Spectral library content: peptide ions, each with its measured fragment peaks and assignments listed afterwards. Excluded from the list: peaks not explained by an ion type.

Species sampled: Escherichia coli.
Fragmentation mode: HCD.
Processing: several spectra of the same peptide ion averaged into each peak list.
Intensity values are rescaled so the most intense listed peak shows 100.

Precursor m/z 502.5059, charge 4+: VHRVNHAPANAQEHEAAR
158.092 7 y(1)-NH3
175.119 49 y(1)
229.129 8 y(2)-NH3
237.134 12 b(2)
283.142 32 y(5)-H2O^2
292.151 22 y(5)^2
317.192 29 y(3)
363.695 8 b(6)-NH3^2
372.208 10 b(6)^2
398.529 36 y(11)^3
398.861 36 y(11)^3 iso1
446.238 46 y(4)
456.221 10 y(8)^2
466.207 7 AQEH internal
482.233 7 PANAQ internal
513.244 35 y(9)^2
548.762 36 y(10)^2
549.272 30 y(10)^2 iso1
549.781 9 y(10)^2 iso2
583.294 50 y(5)
588.776 24 y(11)-NH3^2
597.287 100 y(11)^2
632.804 9 y(12)^2
695.321 7 y(6)-NH3
712.339 49 y(6)
840.398 37 y(7)
908.439 12 b(17)-NH3^2
911.437 26 y(8)
1025.487 21 y(9)
1193.563 8 y(11)
Certainty: 0.99

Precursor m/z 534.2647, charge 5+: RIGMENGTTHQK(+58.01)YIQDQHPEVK
236.641 4 y(4)^2
242.197 4 a(2)
246.181 25 y(2)
270.192 7 b(2)
299.219 5 a(3)
326.171 6 PEV internal
327.213 78 b(3)
360.193 7 y(6)-H2O^2
360.688 9 y(6)-NH3^2
430.259 41 a(4)
458.254 100 b(4)
472.276 40 y(4)
482.226 5 y(8)-NH3^2
547.285 4 y(9)^2
559.304 9 a(5)
587.296 21 b(5)
609.334 7 y(5)
615.291 6 HQK(+58.01)Y internal
644.307 5 b(16)^3
694.342 27 y(17)^3
776.890 4 y(12)-H2O^2
777.391 4 y(12)-H2O^2 iso1
852.415 15 y(7)
963.452 6 y(8)-NH3
980.476 13 y(8)
1093.562 6 y(9)
Certainty: 0.99

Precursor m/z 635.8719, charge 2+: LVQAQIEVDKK
101.071 36 imm(Q)
129.102 40 y(1)-H2O
130.086 14 y(1)-NH3
147.113 38 y(1)
185.165 100 a(2)
213.159 38 b(2)
228.134 11 VQ internal
229.118 9 EV internal
244.129 6 DK internal
275.207 31 y(2)
328.162 8 QAQ internal
341.218 25 b(3)
342.216 5 b(3) iso1
390.235 11 y(3)
412.255 9 b(4)
489.304 16 y(4)
520.789 30 y(9)-H2O^2
521.284 44 y(9)-NH3^2
529.794 18 y(9)^2
540.313 5 b(5)
579.329 13 y(10)^2
618.341 19 y(5)
731.428 26 y(6)
841.477 5 y(7)-H2O
842.463 11 y(7)-NH3
843.454 6 y(7)-NH3 iso1
859.488 22 y(7)
930.524 63 y(8)
1040.578 7 y(9)-H2O
1041.558 29 y(9)-NH3
1058.583 51 y(9)
Certainty: 0.99

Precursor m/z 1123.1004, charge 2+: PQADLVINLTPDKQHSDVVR
175.119 33 y(1)
198.123 10 a(2)
226.118 71 b(2)
297.155 51 b(3)
300.154 14 ADL internal
373.256 42 y(3)
394.172 12 b(4)-H2O
399.224 17 ADLV internal
412.182 100 b(4)
497.272 26 a(5)
507.256 10 b(5)-H2O
525.266 71 b(5)
575.316 14 y(5)
596.342 26 a(6)
624.335 69 b(6)
712.371 20 y(6)
737.420 22 b(7)
840.434 11 y(7)
851.462 13 b(8)
852.464 17 y(15)-NH3^2
964.547 10 b(9)
968.528 41 y(8)
1281.656 31 y(11)
1394.744 13 y(12)
1508.782 24 y(13)
1621.878 19 y(14)
Certainty: 0.99

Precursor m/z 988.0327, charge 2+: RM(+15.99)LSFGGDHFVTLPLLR
104.053 17 imm(M)
110.072 23 imm(H)
120.081 56 imm(F)
158.093 13 y(1)-NH3
175.119 96 y(1)
288.203 10 y(2)
481.314 19 y(4)-NH3
498.340 100 y(4)
548.338 22 y(9)^2
611.423 28 y(5)
634.360 12 y(11)^2
662.872 25 y(12)^2
712.470 84 y(6)
736.406 46 y(13)^2
770.916 14 y(14)-H2O^2
779.921 63 y(14)^2
811.539 87 y(7)
836.461 47 y(15)^2
958.607 92 y(8)
1095.667 64 y(9)
1210.690 10 y(10)
1267.720 25 y(11)
1324.739 82 y(12)
1471.803 38 y(13)
1558.835 41 y(14)
Certainty: 0.98

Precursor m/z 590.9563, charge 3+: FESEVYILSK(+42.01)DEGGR
102.055 13 imm(E)
120.081 100 imm(F)
126.091 33 imm(K(ac)-NH3)
136.076 42 imm(Y)
143.118 29 imm(K(ac))
158.092 9 y(1)-NH3
173.129 32 LS-CO internal
175.119 22 y(1)
183.113 3 LS-H2O internal
201.124 13 LS internal
229.119 8 EV internal
235.145 5 VY-CO internal
249.124 59 a(2)
249.159 13 YI-CO internal
258.145 11 SK(+42.01) internal
263.139 9 VY internal
277.119 33 b(2)
277.154 8 YI internal
289.162 24 y(3)
316.150 28 SEV internal
328.114 6 ESE-H2O internal
346.129 5 ESE internal
364.150 6 b(3)
376.225 3 VYI internal
392.183 4 EVY internal
395.689 3 y(7)^2
418.203 34 y(4)
443.226 6 y(8)-H2O^2
479.214 11 SEVY internal
499.769 5 y(9)-H2O^2
533.230 48 y(5)
581.299 11 y(10)-H2O^2
630.832 5 y(11)-H2O^2
639.841 3 y(11)^2
703.336 28 y(6)
738.872 7 y(13)-H2O^2
747.877 6 y(13)^2
748.367 7 y(13)^2 iso1
790.368 87 y(7)
885.443 8 y(8)-H2O
903.453 56 y(8)
1016.534 16 y(9)
1179.601 9 y(10)
Certainty: 0.99